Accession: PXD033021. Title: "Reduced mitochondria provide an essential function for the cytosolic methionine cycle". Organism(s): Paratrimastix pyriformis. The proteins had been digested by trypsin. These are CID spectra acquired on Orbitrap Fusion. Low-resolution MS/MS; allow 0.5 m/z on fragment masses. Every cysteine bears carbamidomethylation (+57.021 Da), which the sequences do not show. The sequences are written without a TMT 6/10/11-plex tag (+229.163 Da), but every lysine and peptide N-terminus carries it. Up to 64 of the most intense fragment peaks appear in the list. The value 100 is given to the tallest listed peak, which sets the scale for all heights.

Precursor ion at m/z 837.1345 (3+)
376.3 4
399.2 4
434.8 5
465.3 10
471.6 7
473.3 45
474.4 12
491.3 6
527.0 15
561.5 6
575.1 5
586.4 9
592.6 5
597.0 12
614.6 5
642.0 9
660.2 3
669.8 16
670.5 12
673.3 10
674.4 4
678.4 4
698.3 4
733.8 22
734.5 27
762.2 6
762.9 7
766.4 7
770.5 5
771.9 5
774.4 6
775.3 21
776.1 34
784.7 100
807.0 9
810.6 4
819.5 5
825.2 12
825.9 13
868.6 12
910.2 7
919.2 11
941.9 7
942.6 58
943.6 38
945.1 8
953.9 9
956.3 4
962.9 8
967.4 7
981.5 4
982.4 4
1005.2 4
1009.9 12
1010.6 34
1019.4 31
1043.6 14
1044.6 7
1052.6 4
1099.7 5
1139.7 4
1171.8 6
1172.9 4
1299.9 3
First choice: AMVEHAIASAQQTPATSLPK - very high
Calculated mass: 2508.3776 Da
Precursor error: +1.6 ppm
Protein: Narbonolide/10-deoxymethynolide synthase PikA1 (PAPYR_8948, A0ABQ8U9J5)
Organism: Paratrimastix pyriformis
Measured neutral mass: 2508.382 Da
Order not shown by the fragments: A1-H5, P14-A15
What each peak is: 784.7 = b13²⁺, 942.6 = y7, 473.3 = y2, 943.6 = y7 iso1, 1019.4 = b18²⁺, 733.8 = b12²⁺, 669.8 = b11²⁺, 527.0 = b8²⁺, 1043.6 = y8, 868.6 = b15²⁺, 597.0 = b10-H2O²⁺, 474.4 = y2 iso1, 919.2 = b16²⁺, 673.3 = y4, 586.4 = y3, 1044.6 = y8 iso1, 774.4 = y5, 491.3 = b7²⁺, 434.8 = b6²⁺, 674.4 = y4 iso1, 399.2 = b5²⁺, 981.5 = b7, 376.3 = y1, 1139.7 = b9, 1052.6 = b8, 1299.9 = y10